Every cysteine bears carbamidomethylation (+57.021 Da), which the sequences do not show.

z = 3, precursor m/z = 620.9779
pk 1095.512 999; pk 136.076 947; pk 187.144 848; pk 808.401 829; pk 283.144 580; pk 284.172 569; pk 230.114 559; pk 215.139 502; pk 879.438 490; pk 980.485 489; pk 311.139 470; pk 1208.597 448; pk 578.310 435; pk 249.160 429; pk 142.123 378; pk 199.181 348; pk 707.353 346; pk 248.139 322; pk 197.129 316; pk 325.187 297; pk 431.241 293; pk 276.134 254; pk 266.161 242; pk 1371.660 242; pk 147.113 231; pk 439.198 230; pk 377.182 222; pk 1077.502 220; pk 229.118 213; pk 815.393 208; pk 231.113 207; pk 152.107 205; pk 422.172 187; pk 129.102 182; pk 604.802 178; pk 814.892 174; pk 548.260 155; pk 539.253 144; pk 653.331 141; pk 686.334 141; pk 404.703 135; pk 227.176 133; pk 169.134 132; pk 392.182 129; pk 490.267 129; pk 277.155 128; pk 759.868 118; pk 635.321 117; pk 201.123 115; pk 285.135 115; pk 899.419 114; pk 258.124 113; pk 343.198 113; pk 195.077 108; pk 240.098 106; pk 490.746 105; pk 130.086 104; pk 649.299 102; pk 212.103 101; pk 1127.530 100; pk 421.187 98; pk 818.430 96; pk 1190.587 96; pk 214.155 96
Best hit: LTQFYIDTATEFFHK
Conf.: 0.99
Other contenders: none in contention
Formula: C89H125N19O25
Monoisotopic mass: 1859.9094 Da
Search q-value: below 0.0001
Protein: Modulator of drug activity B (SMUL_1411, A0AA86E2E4)
Taxon: Sulfurospirillum multivorans
Precursor neutral mass: 1859.912 Da
Order not fixed by the main ion series: L1-T2
Peak annotations: y1 = 147.113, y2 = 284.172, y3 = 431.241, y4 = 578.310, y5 = 707.353, y6 = 808.401, y6^2+ = 404.703, y7 = 879.438, y8 = 980.485, y8^2+ = 490.746, y9 = 1095.512, y9^2+ = 548.260, y10 = 1208.597, y10^2+ = 604.802, y11 = 1371.660, y11^2+ = 686.334, y12^2+ = 759.868, b2 = 215.139, b3 = 343.198, b4 = 490.267, b5 = 653.331, y1-18 = 129.102, y1-17 = 130.086, y2-18 = 266.161, y9-18 = 1077.502, y9-18^2+ = 539.253, y10-18 = 1190.587, y13-18^2+ = 814.892, b2-18 = 197.129, b3-18 = 325.187, b5-18 = 635.321, a2 = 187.144, internal ID-28 = 201.123, internal TQ-18 = 212.103, internal ID = 229.118, internal TQ = 230.114, internal QF-28 = 248.139, internal YI-28 = 249.160, internal QF = 276.134, internal YI = 277.155, internal FY-28 = 283.144, internal FH = 285.135, internal FY = 311.139, internal TQF = 377.182, internal YID = 392.182, internal QFY = 439.198, imm(Y) = 136.076, y13-18^2+ isotope = 815.393

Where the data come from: The study's record names Sulfurospirillum multivorans and Sulfurospirillum cavolei NBRC 109482. Sample conditions: material: cells; extract: crude extract, short SDS gel cleanup. Enzyme: trypsin. Instrument used: Orbitrap Fusion. Fragmentation used: HCD.